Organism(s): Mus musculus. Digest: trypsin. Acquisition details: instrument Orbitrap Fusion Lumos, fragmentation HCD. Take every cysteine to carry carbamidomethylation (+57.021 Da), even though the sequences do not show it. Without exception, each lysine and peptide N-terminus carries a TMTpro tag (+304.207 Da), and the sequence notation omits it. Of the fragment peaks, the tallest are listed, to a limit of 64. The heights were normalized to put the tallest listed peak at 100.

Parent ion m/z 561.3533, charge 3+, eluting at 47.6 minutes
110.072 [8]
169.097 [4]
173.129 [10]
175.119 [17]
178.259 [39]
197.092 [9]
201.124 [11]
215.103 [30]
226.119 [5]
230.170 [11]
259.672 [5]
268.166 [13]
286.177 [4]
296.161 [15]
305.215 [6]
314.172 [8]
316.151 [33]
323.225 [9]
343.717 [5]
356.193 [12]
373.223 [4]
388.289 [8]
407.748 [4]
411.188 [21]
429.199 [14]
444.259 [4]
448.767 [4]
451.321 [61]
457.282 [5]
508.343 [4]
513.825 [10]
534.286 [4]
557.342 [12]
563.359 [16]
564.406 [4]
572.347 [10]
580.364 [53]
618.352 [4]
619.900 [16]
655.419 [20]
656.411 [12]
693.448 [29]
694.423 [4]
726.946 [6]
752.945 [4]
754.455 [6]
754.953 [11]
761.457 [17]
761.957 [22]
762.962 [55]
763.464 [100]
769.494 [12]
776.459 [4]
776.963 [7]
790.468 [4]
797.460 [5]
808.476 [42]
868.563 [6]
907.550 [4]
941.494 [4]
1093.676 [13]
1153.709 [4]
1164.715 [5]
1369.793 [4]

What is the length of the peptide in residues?
It has 13 residues.

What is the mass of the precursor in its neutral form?
1681.038 Da, calculated as (m/z − 1.00728) × 3.

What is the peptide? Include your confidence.
GRAPQVLVLAPTR
Certainty: very strong

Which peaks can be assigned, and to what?
175.119 = y1 | 373.223 = y3 | 444.259 = y4 | 557.342 = y5 | 656.411 = y6 | 769.494 = y7 | 868.563 = y8 | 1093.676 = y10 | 1164.715 = y11 | 259.672 = b2++ | 343.717 = b4++ | 407.748 = b5++ | 457.282 = b6++ | 513.825 = b7++ | 563.359 = b8++ | 619.900 = b9++ | 655.419 = b10++ | 356.193 = y3-NH3 | 572.347 = b3-NH3 | 797.460 = b5-NH3 | 448.767 = b6-NH3++ | 305.215 = intact tag

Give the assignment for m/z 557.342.
m/z 557.342 is labelled y5, which refers to the last 5 residues (LAPTR), charge 1+.

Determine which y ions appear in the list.
y1, y3, y4, y5, y6, y7, y8, y10 and y11.

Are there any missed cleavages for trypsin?
missed=1; after R2.